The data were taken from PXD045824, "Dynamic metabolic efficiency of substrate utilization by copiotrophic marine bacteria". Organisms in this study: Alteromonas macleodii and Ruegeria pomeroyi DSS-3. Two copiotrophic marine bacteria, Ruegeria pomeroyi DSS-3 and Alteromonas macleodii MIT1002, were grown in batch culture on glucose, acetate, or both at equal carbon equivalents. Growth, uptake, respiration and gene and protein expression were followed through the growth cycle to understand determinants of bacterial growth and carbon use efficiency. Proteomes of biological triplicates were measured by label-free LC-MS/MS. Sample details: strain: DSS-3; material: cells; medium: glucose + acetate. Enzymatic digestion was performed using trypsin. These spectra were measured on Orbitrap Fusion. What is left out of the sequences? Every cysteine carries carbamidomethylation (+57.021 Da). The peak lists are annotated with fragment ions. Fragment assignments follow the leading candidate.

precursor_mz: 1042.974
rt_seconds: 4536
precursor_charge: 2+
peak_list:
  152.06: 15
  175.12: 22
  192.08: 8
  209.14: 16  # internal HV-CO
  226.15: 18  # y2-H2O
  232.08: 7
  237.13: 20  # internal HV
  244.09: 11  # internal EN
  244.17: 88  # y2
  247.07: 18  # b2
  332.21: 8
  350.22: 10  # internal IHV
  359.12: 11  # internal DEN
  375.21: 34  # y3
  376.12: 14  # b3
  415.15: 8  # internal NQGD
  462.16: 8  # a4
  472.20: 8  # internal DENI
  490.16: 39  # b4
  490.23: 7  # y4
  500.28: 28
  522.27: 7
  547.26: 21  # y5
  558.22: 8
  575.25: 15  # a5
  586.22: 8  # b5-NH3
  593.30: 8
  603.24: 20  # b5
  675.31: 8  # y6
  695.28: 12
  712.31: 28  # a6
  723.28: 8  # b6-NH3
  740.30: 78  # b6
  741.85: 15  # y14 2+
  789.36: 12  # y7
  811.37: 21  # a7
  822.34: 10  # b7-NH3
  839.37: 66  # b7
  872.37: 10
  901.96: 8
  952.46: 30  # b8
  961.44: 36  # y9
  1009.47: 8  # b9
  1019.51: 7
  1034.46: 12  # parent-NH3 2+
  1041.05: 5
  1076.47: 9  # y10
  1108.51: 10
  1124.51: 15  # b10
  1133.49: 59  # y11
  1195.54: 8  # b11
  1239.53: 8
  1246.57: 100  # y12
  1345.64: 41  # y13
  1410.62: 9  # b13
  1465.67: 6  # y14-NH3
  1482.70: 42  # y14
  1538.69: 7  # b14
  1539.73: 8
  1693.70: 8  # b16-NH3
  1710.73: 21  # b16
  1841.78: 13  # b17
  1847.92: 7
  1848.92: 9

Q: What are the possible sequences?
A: MDENIHVLGDATNQGDMPK (99%)

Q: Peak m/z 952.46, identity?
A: The peak at m/z 952.46 is b8: the first 8 residues (MDENIHVL), charge 1+.

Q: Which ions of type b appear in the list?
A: b2, b3, b4, b5, b6, b7, b8, b9, b10, b11, b13, b14, b16 and b17.

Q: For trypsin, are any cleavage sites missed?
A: Missed sites: 0.

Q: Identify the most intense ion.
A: mz=1246.57; ion=y12; description=the last 12 residues (LGDATNQGDMPK), charge 1+